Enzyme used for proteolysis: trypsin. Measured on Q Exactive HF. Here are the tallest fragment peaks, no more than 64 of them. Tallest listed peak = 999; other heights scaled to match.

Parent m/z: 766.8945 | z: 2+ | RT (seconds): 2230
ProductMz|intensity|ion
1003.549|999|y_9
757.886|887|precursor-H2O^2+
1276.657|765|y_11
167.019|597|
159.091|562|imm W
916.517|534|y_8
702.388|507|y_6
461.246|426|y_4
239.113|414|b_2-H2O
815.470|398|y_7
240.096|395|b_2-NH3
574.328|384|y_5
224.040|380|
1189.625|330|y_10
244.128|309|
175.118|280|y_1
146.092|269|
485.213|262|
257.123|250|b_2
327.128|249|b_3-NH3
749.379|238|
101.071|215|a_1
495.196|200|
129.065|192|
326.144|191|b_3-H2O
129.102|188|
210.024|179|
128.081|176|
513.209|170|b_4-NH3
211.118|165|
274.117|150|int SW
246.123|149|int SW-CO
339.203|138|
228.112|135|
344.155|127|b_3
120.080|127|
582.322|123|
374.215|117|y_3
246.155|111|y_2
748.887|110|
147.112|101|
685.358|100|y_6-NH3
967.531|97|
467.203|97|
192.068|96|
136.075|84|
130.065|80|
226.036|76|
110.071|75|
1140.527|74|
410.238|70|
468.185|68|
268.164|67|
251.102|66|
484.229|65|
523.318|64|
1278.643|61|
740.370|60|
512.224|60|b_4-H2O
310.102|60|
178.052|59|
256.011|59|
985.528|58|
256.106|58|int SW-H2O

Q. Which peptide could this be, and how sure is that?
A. QQSWSTLQLSQAR (0.99)